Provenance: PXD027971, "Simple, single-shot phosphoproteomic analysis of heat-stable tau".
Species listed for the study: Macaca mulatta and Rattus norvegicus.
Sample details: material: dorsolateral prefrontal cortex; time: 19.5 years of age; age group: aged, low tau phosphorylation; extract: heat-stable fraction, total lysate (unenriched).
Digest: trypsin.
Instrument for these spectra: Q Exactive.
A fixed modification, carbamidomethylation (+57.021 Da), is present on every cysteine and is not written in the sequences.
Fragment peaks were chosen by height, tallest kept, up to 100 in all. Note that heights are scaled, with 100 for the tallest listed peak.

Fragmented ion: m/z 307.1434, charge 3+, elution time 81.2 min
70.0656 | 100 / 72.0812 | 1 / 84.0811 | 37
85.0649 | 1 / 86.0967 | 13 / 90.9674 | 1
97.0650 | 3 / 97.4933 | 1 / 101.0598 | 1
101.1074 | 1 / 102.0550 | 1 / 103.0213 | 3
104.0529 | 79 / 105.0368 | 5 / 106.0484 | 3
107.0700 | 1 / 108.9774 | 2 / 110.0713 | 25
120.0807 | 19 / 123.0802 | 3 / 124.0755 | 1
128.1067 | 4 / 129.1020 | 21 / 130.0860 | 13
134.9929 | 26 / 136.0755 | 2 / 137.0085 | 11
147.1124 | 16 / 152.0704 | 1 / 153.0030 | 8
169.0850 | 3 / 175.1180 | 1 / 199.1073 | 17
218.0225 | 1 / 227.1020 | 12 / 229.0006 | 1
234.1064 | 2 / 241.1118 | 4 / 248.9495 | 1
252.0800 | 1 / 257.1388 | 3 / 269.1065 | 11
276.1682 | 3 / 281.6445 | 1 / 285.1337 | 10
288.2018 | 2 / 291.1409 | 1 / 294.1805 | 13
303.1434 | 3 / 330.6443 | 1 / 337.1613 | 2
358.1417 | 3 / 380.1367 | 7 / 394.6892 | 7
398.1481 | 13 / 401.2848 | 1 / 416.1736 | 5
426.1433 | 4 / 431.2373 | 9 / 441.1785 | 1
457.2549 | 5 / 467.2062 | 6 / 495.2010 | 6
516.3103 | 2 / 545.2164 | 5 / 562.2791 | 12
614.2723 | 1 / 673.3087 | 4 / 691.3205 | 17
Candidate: MPEMHFK
Posterior probability: 99%
Modifications: none; Molecular formula: C41H62N10O10S2; Calculated monoisotopic mass: 918.4092 Da; Explained intensity: 79%; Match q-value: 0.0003; Residues whose order the peaks leave open: none
Assigned peaks: 70.07 immonium P, 84.08 immonium K-NH3, 101.11 immonium K, 102.06 immonium E, 104.05 immonium M, 110.07 immonium H, 120.08 immonium F, 129.10 y1-H2O, 130.09 y1-NH3, 147.11 y1, 199.11 int. PE-CO, 227.10 int. PE, 241.11 int. MH-CO, 257.14 int. HF-CO, 269.11 int. MH, 276.17 y2-H2O, 281.64 y4++, 285.13 int. HF, 294.18 y2, 337.16 y5-H2O++, 358.14 b3, 380.14 int. EMH-H2O, 394.69 y6++, 398.15 int. EMH, 416.17 int. MHF, 431.24 y3, 495.20 int. PEMH, 545.22 int. EMHF, 562.28 y4, 673.31 y5-H2O, 691.32 y5